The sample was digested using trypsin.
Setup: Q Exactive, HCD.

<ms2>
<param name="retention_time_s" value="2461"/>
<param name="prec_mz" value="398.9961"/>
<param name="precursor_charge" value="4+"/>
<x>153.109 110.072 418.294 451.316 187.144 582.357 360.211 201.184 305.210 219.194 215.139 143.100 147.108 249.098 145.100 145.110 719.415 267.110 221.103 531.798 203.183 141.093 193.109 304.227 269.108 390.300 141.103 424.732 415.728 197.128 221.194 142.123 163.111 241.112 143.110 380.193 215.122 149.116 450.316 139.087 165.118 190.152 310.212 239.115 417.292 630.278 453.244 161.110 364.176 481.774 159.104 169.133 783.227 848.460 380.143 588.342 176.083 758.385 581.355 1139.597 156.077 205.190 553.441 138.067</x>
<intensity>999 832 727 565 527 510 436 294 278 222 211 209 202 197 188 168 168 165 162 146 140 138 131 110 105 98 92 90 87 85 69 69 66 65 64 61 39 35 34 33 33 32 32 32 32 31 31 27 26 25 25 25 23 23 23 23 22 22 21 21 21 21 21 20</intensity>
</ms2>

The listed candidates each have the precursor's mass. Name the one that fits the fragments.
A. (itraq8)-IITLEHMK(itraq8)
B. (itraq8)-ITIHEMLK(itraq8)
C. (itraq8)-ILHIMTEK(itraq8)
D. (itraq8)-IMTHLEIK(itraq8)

A; (itraq8)-IITLEHMK(itraq8). b and y ions that find a matching peak: 9 for A, 3 for B, 4 for C and 3 for D.

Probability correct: 99%
Fragment assignments:
110.07 imm. H
418.29 b1
451.32 y1
582.36 y2
360.21 y3++
305.21 intact tag
719.42 y3
531.80 y6++
390.30 a1
424.73 y4++
415.73 y4-H2O++
380.19 internal LEH
848.46 y4
588.34 y7++